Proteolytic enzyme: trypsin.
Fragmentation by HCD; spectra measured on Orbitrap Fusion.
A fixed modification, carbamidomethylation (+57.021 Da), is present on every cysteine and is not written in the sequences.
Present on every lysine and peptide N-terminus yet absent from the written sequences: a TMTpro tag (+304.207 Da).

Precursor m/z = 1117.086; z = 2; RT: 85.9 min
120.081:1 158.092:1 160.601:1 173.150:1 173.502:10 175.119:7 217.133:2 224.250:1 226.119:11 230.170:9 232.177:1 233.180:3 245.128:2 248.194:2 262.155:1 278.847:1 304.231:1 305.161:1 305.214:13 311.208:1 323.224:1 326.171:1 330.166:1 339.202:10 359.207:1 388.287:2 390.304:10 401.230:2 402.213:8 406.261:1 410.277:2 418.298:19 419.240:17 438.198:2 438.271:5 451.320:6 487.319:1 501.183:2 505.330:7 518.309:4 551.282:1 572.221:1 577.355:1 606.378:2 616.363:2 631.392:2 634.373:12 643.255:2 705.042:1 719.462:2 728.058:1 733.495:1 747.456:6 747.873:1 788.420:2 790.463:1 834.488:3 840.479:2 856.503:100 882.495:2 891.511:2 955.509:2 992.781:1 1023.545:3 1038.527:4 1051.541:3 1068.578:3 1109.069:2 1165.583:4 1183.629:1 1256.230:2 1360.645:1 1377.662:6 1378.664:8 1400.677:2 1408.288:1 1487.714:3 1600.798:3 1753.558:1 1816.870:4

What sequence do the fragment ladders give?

For the precursor at m/z 1117.086 in charge state 2+, the neutral mass is 2232.157 Da.

Series: y; read from: C-terminus; start: water plus a proton (19.018):
y1 175.119: +156.101 = R
y3 419.240: +244.121 = a gap that could be F + P, or L/I + M
y4 518.309: +99.069 = V
y5 631.392: +113.083 = L/I
y7 856.503: +225.111 = a gap that could be P + Q
y9 1068.578: +212.075 = a gap that could be D + P
The whole peptide (MH+) lies 1164.59 above the last y ion, matching residues left unassigned

b series read N-terminus first; origin at a proton (1.007):
b1 418.298: +417.291 = L/I with the terminal +304.21
b2 505.330: +87.032 = S
b3 634.373: +129.043 = E
b4 747.456: +113.083 = L/I
b5 834.488: +87.032 = S
b6 891.511: +57.023 = G
b7 1051.541: +160.030 = C(+57.02)
b8 1165.583: +114.042 = N
b10 1377.662: +212.079 = a gap that could be D + P

Partial sequence: LSELSGCN[gap 212.079][gap 225.111]LV[gap 244.121]R. L stands for leucine or isoleucine, which have the same mass.

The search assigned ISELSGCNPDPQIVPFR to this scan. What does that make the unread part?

PD accounts for the 212.079 gap (calc. 212.080).
PQ accounts for the 225.111 gap (calc. 225.111).
PF accounts for the 244.121 gap (calc. 244.121).
Total: 2232.153 Da calculated, 2232.157 Da from the precursor.

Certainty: 99%
Fragment assignments: {"856.503": "y7", "418.298": "b1", "419.240": "y3", "305.214": "whole tag", "634.373": "b3", "226.119": "int(PQ)", "390.304": "a1", "339.202": "int(PQI)", "1378.664": "b10 M+1", "402.213": "y3-NH3", "175.119": "y1", "505.330": "b2", "747.456": "b4", "1377.662": "b10", "438.271": "int(PQIV)", "1165.583": "b8", "518.309": "y4", "1051.541": "b7", "834.488": "b5", "1068.578": "y9", "1023.545": "a7", "631.392": "y5", "606.378": "a3", "891.511": "b6", "616.363": "b3-H2O", "245.128": "int(PF)", "401.230": "y3-H2O", "719.462": "a4", "217.133": "int(PF-CO)", "438.198": "int(PDPQ)", "1360.645": "b10-NH3", "487.319": "b2-H2O", "120.081": "F immonium", "551.282": "int(PDPQI)", "305.161": "y2-NH3", "158.092": "y1-NH3", "330.166": "int(SEL)"}